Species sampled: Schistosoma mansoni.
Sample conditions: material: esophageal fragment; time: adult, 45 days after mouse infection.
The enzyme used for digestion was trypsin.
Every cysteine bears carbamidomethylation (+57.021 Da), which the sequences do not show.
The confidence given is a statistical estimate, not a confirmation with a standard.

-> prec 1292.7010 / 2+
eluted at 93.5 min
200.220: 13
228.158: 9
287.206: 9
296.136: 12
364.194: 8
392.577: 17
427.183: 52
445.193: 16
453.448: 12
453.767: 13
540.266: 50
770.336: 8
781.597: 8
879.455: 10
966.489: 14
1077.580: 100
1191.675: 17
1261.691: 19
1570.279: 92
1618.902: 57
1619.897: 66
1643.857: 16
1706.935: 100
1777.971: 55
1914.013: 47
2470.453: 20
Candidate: (+42.01)-SEVSLLHASPFIALPFVGAFVGQR
How sure: highly likely
Not ruled out: none in contention
Molecular formula: C122H186N30O32
Theoretical neutral mass: 2583.3849 Da
Mass error: +1.0 ppm
Share of listed intensity explained: 53%
Backbone bonds with an ion: 6 of 23
Species: Schistosoma mansoni
Neutral mass: 2583.387 Da
Order taken from the database: S1-S4, H7-A8, P10-I12, A13-L14, P15-R24
Assignments:
- y10, 1077.580
- y12 +AL, 1261.691
- y15 +PFI, 1618.902
- y18 +HAS, 1914.013
- b4, 445.193
- b8, 879.455
- b9 +S, 966.489
- b4-H2O, 427.183
- b5-H2O, 540.266
- internal HAS, 296.136
- y15 isotope, 1619.897